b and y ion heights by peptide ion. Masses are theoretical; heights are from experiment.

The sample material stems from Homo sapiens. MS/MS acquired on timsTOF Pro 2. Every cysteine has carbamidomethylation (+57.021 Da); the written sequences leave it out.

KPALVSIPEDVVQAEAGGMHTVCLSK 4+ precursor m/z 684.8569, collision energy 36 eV
[525.795, 100] = b10^2,
[965.953, 81] = y18^2,
[422.721, 80] = y7^2,
[709.461, 76] = b7,
[596.377, 75] = b6,
[1050.583, 61] = b10,
[680.821, 58] = y13^2,
[645.302, 56] = y12^2,
[488.241, 55] = y8^2,
[844.435, 54] = y7,
[1160.555, 50] = y11,
[545.263, 49] = y10^2,
[975.475, 49] = y8,
[744.850, 47] = y14^2,
[1248.720, 42] = b12,
[881.473, 37] = b18^2,
[1289.598, 37] = y12,
[1089.518, 31] = y10,
[507.260, 30] = y4,
[1014.480, 30] = y19^2,
[724.411, 25] = b14^2,
[468.282, 24] = b9^2,
[935.556, 21] = b9,
[1149.651, 15] = b11,
[509.345, 15] = b5,
[707.376, 4] = y6

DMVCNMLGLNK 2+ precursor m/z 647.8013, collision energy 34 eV
[544.345, 100] = y5,
[751.257, 60] = b6,
[506.174, 59] = b4,
[247.075, 52] = b2,
[431.261, 50] = y4,
[675.386, 46] = y6,
[1048.528, 43] = y9,
[949.459, 36] = y8,
[789.429, 26] = y7

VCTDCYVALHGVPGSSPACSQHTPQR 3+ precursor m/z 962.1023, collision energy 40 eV
[1125.048, 100] = y21^2,
[755.347, 64] = y14^2,
[833.392, 60] = y16^2,
[501.278, 59] = y4,
[1375.613, 50] = b12,
[1276.545, 41] = b11,
[400.230, 26] = y3,
[1082.464, 16] = b9

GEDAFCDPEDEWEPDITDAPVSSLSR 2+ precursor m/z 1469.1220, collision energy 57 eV
[302.098, 100] = b3,
[462.267, 88] = y4,
[549.299, 86] = y5,
[795.261, 83] = b7,
[745.420, 82] = y7,
[816.457, 81] = y8,
[931.484, 67] = y9,
[1486.738, 48] = y14,
[1032.532, 47] = y10,
[1357.696, 47] = y13,
[1145.616, 8] = y11

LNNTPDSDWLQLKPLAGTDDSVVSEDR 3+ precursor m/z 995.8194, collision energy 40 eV
[443.225, 100] = b4,
[1272.117, 90] = y23^2,
[1322.641, 54] = y24^2,
[791.389, 53] = y7,
[868.454, 51] = b15^2,
[730.847, 49] = y14^2,
[794.894, 42] = y15^2,
[1460.686, 38] = y14,
[342.177, 37] = b3,
[915.466, 37] = y17^2,
[1065.047, 36] = y19^2,
[851.436, 32] = y16^2,
[906.416, 28] = y8,
[1179.512, 24] = y11,
[1166.077, 21] = y21^2,
[1284.585, 16] = b11,
[1043.443, 9] = b9,
[1379.662, 4] = y25^2,
[742.337, 4] = b7

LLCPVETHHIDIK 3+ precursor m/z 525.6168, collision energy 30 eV
[375.224, 100] = y3,
[546.296, 86] = y9^2,
[625.367, 86] = y5,
[674.838, 71] = y11^2,
[488.308, 59] = y4,
[762.426, 55] = y6,
[594.822, 54] = y10^2,
[863.473, 50] = y7,
[992.516, 49] = y8,
[544.271, 47] = b9^2,
[1188.637, 33] = y10,
[1091.584, 27] = y9,
[260.197, 17] = y2

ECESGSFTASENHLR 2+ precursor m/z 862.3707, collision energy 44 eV
[1218.586, 100] = y11,
[755.379, 87] = y6,
[1074.533, 72] = y9,
[668.347, 71] = y5,
[927.464, 65] = y8,
[506.155, 46] = b4,
[539.305, 9] = y4

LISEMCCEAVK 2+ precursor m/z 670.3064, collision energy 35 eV
[317.218, 100] = y3,
[443.250, 76] = b4,
[446.261, 62] = y4,
[1113.437, 60] = y9,
[897.363, 59] = y7,
[766.322, 55] = y6,
[734.321, 54] = b6,
[606.292, 50] = y5,
[227.175, 29] = b2,
[1026.405, 15] = y8

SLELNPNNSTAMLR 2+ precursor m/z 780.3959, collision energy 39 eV
[1003.499, 100] = y9,
[768.389, 58] = b7,
[330.166, 57] = b3,
[591.328, 53] = y5,
[288.203, 51] = y2,
[490.281, 51] = y4,
[792.403, 41] = y7,
[419.243, 40] = y3,
[443.250, 34] = b4,
[557.293, 33] = b5,
[678.360, 31] = y6,
[1230.626, 21] = y11,
[1117.542, 21] = y10

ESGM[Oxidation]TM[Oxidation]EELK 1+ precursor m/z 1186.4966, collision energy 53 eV
[1040.391, 100] = b9,
[669.222, 83] = b6,
[518.282, 80] = y4,
[1057.454, 65] = y9,
[389.239, 60] = y3,
[798.264, 42] = b7

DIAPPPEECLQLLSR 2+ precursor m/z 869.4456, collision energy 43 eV
[720.356, 100] = b7,
[397.208, 61] = b4,
[1147.578, 60] = y9,
[1341.683, 60] = y11,
[1018.535, 51] = y8,
[494.261, 47] = b5,
[1244.630, 47] = y10

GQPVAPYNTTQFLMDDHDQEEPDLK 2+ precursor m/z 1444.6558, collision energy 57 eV
[827.405, 100] = b8,
[472.277, 86] = y4,
[1110.506, 78] = y9,
[973.447, 71] = y8,
[1029.500, 67] = b10,
[260.197, 57] = y2,
[858.420, 37] = y7,
[1157.559, 30] = b11

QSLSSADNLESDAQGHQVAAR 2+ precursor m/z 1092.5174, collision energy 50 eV
[544.320, 100] = y5,
[416.262, 62] = y4,
[916.437, 58] = b9,
[416.214, 49] = b4,
[738.401, 49] = y7

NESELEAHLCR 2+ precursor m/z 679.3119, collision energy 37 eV
[656.330, 100] = y5,
[898.456, 72] = y7,
[785.372, 60] = y6,
[573.251, 38] = b5,
[1114.531, 37] = y9,
[335.150, 23] = y2,
[448.234, 23] = y3,
[1027.499, 22] = y8,
[585.293, 18] = y4,
[910.390, 17] = b8,
[331.125, 14] = b3,
[460.167, 13] = b4,
[244.093, 13] = b2,
[773.331, 8] = b7,
[1243.574, 4] = y10